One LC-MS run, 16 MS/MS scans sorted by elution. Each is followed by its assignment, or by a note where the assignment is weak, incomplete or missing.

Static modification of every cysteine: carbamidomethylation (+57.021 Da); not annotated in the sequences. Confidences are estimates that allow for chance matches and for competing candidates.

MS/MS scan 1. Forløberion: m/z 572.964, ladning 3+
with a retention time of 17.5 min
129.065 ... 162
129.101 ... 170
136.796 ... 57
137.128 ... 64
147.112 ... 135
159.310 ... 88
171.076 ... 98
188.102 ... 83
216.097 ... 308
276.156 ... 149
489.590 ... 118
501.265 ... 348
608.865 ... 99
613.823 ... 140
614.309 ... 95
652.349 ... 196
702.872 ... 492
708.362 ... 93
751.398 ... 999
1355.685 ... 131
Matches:
1. TNPTTSRPGVSTIEEK (90%)
Share of listed intensity explained: 72%
Backbone bonds with an ion: 5 of 15
Annotation:
mz,ion
147.112,y(1)
276.156,y(2)
652.349,y(12)²⁺
702.872,y(13)²⁺
751.398,y(14)²⁺
501.265,y(14)³⁺
216.097,b(2)
129.101,y(1)-H2O
188.102,a(2)

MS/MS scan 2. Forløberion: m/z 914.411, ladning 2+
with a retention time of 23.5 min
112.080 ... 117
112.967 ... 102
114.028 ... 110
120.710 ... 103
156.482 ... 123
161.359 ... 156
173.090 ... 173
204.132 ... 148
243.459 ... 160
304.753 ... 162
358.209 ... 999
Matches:
1. TAENFSNATGEQGYPGGK (60%)
Annotation:
mz,ion
204.132,y(2)
358.209,y(4)
173.090,b(2)

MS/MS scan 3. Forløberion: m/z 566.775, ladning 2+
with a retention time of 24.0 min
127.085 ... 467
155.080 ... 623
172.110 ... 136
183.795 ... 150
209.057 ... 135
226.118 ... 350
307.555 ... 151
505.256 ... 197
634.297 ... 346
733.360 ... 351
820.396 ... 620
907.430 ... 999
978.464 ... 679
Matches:
1. GPASSVECLGR (99%)
Share of listed intensity explained: 89%
Backbone bonds with an ion: 6 of 10
Protein's organism: Oryza sativa
Annotation:
mz,ion
505.256,y(4)
634.297,y(5)
733.360,y(6)
820.396,y(7)
907.430,y(8)
978.464,y(9)
155.080,b(2)
226.118,b(3)
127.085,a(2)

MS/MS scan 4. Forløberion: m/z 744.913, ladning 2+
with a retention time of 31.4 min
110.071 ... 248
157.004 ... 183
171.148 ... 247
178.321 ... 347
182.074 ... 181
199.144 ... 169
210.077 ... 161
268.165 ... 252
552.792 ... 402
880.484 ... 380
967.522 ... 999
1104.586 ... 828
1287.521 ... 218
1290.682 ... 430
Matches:
1. VVSVHSSQLIYTR (90%)
Share of listed intensity explained: 78%
Backbone bonds with an ion: 4 of 12
Annotation:
mz,ion
880.484,y(7)
967.522,y(8)
1104.586,y(9)
552.792,y(9)²⁺
1290.682,y(11)
199.144,b(2)
268.165,b(3)-H2O
171.148,a(2)
110.071,immonium H

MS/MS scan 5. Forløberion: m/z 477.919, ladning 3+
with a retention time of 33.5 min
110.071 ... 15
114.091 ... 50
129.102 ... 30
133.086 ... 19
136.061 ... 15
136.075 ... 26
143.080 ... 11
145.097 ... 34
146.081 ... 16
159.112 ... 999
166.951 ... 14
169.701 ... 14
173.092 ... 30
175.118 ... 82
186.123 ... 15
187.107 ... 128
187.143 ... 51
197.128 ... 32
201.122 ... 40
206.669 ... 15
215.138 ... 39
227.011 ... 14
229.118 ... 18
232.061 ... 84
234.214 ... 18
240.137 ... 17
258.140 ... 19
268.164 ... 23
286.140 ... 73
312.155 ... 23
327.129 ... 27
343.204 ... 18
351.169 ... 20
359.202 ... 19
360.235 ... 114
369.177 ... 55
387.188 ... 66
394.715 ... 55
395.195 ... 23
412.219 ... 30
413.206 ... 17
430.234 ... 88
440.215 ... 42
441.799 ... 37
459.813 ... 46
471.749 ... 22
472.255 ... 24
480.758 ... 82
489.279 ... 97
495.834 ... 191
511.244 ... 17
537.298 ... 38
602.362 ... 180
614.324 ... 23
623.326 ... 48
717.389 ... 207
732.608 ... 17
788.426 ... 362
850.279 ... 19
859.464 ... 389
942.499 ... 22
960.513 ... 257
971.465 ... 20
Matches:
1. SVGDLTAADLEGKR (99%)
Share of listed intensity explained: 79%
Backbone bonds with an ion: 10 of 13
Annotation:
mz,ion
175.118,y(1)
360.235,y(3)
489.279,y(4)
602.362,y(5)
717.389,y(6)
359.202,y(6)²⁺
788.426,y(7)
394.715,y(7)²⁺
859.464,y(8)
430.234,y(8)²⁺
960.513,y(9)
480.758,y(9)²⁺
537.298,y(10)²⁺
623.326,y(12)²⁺
187.107,b(2)
343.204,y(3)-NH3
472.255,y(4)-NH3
942.499,y(9)-H2O
471.749,y(9)-H2O²⁺
614.324,y(12)-H2O²⁺
159.112,a(2)
143.080,int AA
145.097,int TA-CO
173.092,int TA
186.123,int GK
187.143,int LT-CO
197.128,int LT-H2O
201.122,int DL-CO
215.138,int LT
229.118,int DL
286.140,int GDL
387.188,int GDLT

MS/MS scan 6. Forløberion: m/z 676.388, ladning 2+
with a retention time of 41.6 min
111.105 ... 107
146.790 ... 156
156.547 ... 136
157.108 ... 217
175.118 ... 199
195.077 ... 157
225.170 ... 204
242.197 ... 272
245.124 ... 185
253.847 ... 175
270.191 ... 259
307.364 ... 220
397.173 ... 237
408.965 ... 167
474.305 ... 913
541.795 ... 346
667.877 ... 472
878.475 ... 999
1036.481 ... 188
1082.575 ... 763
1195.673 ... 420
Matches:
1. RLPPEAVDLVSR (90%)
Share of listed intensity explained: 74%
Backbone bonds with an ion: 4 of 11
Annotation:
mz,ion
175.118,y(1)
474.305,y(4)
1082.575,y(10)
541.795,y(10)²⁺
1195.673,y(11)
270.191,b(2)
878.475,b(8)
157.108,y(1)-H2O
245.124,y(2)-NH3
242.197,a(2)
667.877,precursor-NH3²⁺

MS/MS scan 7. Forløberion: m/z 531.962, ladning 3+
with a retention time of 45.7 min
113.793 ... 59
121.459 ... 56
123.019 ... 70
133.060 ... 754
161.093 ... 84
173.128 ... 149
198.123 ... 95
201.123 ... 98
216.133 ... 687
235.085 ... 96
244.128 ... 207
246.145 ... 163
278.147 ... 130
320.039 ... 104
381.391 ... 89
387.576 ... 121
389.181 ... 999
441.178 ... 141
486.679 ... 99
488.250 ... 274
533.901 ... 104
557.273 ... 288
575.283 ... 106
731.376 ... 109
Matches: not identified

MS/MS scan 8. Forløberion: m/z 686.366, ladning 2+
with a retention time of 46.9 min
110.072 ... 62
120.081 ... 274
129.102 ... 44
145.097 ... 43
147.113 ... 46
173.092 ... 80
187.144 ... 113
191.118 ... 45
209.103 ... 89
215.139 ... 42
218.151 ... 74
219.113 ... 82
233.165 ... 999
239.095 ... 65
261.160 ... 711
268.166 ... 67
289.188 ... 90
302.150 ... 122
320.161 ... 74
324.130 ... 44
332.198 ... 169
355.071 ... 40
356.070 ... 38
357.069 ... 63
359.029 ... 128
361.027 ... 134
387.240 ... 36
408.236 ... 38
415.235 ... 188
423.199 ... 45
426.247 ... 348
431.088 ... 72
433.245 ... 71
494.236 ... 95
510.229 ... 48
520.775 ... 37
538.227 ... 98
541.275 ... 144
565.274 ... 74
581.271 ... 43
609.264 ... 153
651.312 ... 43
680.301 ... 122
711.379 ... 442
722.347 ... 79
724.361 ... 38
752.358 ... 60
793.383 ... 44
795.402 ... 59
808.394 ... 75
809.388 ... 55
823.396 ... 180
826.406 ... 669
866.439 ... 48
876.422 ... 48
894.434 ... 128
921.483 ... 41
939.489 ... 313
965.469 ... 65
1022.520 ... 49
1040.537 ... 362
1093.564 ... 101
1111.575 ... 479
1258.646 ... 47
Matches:
1. LFATIDGLDHAAK (99%)
Share of listed intensity explained: 76%
Backbone bonds with an ion: 11 of 12
Annotation:
mz,ion
147.113,y(1)
218.151,y(2)
289.188,y(3)
426.247,y(4)
541.275,y(5)
711.379,y(7)
826.406,y(8)
939.489,y(9)
1040.537,y(10)
520.775,y(10)²⁺
1111.575,y(11)
1258.646,y(12)
261.160,b(2)
332.198,b(3)
433.245,b(4)
129.102,y(1)-H2O
408.236,y(4)-H2O
808.394,y(8)-H2O
809.388,y(8)-NH3
921.483,y(9)-H2O
1022.520,y(10)-H2O
1093.564,y(11)-H2O
415.235,b(4)-H2O
233.165,a(2)
145.097,int AT-CO
173.092,int AT
187.144,int TI-CO
191.118,int FA-CO
209.103,int HA
215.139,int TI
219.113,int FA
302.150,int FAT-H2O
320.161,int FAT
324.130,int DHA
423.199,int GLDH
110.072,immonium H
120.081,immonium F

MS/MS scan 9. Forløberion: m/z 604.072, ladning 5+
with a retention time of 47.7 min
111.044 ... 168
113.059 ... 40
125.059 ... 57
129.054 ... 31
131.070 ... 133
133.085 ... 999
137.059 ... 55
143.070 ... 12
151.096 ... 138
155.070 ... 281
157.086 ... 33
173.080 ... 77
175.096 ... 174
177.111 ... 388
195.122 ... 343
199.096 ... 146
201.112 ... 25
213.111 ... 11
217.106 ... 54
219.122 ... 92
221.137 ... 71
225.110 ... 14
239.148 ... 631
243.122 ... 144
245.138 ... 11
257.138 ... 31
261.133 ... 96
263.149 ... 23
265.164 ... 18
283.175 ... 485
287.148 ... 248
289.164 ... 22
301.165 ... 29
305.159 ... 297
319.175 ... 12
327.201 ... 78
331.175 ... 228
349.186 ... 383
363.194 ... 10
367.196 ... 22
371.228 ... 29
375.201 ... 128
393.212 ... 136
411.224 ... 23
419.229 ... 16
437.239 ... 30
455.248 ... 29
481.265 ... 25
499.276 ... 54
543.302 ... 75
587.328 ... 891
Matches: unassigned

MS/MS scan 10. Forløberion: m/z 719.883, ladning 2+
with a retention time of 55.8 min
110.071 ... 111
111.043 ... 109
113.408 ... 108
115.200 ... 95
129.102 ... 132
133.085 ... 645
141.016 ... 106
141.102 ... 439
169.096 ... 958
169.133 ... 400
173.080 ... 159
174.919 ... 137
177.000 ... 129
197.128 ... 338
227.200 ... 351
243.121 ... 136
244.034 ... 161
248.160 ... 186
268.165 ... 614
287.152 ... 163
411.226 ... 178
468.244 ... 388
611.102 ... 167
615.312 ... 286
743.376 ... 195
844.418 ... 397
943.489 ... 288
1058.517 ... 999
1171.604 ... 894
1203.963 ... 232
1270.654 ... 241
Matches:
1. APVIDVTQFGYTK (99%)
Share of listed intensity explained: 71%
Backbone bonds with an ion: 10 of 12
Annotation:
mz,ion
248.160,y(2)
411.226,y(3)
468.244,y(4)
615.312,y(5)
743.376,y(6)
844.418,y(7)
943.489,y(8)
1058.517,y(9)
1171.604,y(10)
1270.654,y(11)
169.096,b(2)
268.165,b(3)
129.102,y(1)-H2O
141.102,a(2)
169.133,int PV-CO
197.128,int PV

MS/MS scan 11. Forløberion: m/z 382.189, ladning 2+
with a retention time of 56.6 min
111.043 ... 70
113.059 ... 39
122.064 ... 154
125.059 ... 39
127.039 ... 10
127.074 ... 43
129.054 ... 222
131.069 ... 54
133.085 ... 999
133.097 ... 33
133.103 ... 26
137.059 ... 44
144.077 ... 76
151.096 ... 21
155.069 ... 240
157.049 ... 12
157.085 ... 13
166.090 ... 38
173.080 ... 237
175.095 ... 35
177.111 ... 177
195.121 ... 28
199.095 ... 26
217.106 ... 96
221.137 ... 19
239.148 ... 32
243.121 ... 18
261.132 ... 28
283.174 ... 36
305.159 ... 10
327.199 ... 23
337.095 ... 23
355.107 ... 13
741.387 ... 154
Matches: no confident match

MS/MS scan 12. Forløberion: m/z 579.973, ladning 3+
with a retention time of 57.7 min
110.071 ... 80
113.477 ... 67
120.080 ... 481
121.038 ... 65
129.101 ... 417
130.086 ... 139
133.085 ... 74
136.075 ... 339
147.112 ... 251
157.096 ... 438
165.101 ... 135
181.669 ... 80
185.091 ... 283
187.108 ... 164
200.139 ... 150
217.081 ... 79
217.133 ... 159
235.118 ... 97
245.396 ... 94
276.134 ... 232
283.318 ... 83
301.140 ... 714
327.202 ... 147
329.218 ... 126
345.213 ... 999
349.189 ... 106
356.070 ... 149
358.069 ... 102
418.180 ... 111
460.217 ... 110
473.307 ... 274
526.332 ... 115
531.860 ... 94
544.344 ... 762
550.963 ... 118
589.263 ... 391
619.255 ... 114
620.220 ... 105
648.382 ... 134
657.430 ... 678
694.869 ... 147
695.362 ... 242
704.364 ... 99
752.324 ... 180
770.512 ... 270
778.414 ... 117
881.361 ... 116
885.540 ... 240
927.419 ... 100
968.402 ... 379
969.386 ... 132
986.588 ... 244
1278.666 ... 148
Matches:
1. SPFQEYTDLLAKPTK (98%)
Share of listed intensity explained: 71%
Backbone bonds with an ion: 12 of 14
Annotation:
mz,ion
147.112,y(1)
345.213,y(3)
473.307,y(4)
544.344,y(5)
657.430,y(6)
329.218,y(6)²⁺
770.512,y(7)
885.540,y(8)
986.588,y(9)
550.963,y(14)³⁺
185.091,b(2)
460.217,b(4)
589.263,b(5)
752.324,b(6)
968.402,b(8)
129.101,y(1)-H2O
130.086,y(1)-NH3
327.202,y(3)-H2O
526.332,y(5)-H2O
694.869,y(12)-H2O²⁺
695.362,y(12)-NH3²⁺
157.096,a(2)
200.139,int AK
217.081,int TD
276.134,int FQ
120.080,immonium F
136.075,immonium Y

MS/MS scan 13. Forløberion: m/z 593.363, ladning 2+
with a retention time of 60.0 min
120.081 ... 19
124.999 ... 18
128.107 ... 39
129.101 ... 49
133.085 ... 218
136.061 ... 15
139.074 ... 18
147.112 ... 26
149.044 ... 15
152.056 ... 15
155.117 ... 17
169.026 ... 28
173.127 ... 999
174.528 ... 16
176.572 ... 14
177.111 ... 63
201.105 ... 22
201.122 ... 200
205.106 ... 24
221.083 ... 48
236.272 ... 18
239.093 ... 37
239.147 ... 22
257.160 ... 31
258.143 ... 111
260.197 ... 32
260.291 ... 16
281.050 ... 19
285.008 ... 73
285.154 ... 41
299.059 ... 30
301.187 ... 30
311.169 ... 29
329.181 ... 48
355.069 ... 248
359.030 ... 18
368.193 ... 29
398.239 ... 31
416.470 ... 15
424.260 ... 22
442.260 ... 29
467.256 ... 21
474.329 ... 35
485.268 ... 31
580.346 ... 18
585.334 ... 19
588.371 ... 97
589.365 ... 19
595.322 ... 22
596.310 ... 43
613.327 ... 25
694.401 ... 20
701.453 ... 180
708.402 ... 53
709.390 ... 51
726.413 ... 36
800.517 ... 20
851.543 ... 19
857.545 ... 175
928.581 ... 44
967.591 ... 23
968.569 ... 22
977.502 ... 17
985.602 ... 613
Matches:
1. TVGAGVINTILK (99%)
Share of listed intensity explained: 65%
Backbone bonds with an ion: 9 of 11
Annotation:
mz,ion
147.112,y(1)
260.197,y(2)
474.329,y(4)
588.371,y(5)
701.453,y(6)
800.517,y(7)
857.545,y(8)
928.581,y(9)
985.602,y(10)
201.122,b(2)
258.143,b(3)
329.181,b(4)
485.268,b(6)
129.101,y(1)-H2O
967.591,y(10)-H2O
968.569,y(10)-NH3
311.169,b(4)-H2O
368.193,b(5)-H2O
467.256,b(6)-H2O
580.346,b(7)-H2O
173.127,a(2)
301.187,a(4)
285.154,int VGAG

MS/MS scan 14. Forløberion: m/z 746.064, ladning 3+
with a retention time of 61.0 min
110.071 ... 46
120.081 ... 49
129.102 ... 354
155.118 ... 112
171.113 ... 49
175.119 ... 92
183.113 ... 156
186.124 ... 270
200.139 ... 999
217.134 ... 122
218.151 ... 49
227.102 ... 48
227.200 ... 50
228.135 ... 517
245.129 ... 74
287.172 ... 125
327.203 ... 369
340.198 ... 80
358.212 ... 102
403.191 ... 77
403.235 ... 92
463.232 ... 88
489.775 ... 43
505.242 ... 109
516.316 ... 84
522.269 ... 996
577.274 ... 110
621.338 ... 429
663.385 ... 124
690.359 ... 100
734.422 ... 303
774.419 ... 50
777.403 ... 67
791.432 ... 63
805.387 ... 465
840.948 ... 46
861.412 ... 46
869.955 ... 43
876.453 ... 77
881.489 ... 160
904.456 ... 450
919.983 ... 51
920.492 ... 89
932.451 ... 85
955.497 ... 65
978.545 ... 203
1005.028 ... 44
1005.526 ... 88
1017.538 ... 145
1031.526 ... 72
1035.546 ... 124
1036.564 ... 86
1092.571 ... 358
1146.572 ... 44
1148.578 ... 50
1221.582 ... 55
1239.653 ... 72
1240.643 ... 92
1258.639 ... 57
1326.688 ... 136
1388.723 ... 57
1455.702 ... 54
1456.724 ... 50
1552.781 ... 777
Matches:
1. NLVATGKPESFGGPFLVPSYR (99%)
Share of listed intensity explained: 66%
Backbone bonds with an ion: 14 of 20
Protein's organism: Oryza sativa
Annotation:
mz,ion
175.119,y(1)
522.269,y(4)
621.338,y(5)
734.422,y(6)
881.489,y(7)
978.545,y(8)
489.775,y(8)²⁺
1092.571,y(10)
1239.653,y(11)
1326.688,y(12)
1552.781,y(14)
840.948,y(15)²⁺
919.983,y(17)²⁺
955.497,y(18)²⁺
1005.028,y(19)²⁺
228.135,b(2)
327.203,b(3)
1258.639,b(13)
1031.526,b(20)²⁺
505.242,y(4)-NH3
1240.643,b(13)-H2O
200.139,a(2)
171.113,int VA
186.124,int GK
217.134,int PF-CO
227.102,int PE
245.129,int PF
287.172,int TGK
358.212,int PFL
120.081,immonium F
920.492,y(17)²⁺ M+1
1005.526,y(19)²⁺ M+1

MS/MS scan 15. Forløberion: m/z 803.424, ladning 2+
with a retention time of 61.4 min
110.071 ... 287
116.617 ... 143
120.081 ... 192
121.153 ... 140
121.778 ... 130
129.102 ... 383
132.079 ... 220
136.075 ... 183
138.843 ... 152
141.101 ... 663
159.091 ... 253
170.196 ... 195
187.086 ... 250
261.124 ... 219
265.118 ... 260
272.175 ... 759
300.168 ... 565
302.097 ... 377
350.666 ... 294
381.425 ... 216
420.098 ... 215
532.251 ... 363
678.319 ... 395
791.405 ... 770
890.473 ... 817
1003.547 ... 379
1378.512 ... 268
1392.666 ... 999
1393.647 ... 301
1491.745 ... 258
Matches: no reliable match

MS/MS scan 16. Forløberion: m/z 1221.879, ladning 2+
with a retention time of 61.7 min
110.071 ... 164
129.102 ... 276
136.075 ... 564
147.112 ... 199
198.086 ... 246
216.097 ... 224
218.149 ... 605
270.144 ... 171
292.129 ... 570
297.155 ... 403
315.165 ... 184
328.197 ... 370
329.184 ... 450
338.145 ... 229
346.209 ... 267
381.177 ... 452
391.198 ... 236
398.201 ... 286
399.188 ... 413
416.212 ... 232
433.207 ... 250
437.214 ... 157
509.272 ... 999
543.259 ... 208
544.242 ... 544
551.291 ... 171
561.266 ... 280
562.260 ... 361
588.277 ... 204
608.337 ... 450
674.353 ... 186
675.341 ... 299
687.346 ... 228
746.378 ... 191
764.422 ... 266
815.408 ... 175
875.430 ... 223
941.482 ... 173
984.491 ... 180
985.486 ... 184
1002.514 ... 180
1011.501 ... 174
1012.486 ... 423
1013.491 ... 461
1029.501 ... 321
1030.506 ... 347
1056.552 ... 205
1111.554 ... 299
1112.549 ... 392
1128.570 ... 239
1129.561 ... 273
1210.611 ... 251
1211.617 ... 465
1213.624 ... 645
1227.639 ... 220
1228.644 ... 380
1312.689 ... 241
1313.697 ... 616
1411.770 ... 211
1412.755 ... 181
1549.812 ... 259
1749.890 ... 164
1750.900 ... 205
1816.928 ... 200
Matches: not identified

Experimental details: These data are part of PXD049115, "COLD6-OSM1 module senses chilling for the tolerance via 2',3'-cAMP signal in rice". Source organism: Oryza sativa. Sample conditions: material: seedling; genotype: COLD6ind-GFP transgenic; treatment: chilling 4 °C; time: 1 h chilling, three-leaf stage; extract: anti-GFP co-immunoprecipitation. The peptides result from digestion with trypsin. For these measurements the instrument was Orbitrap Fusion Lumos and fragmentation was done by HCD.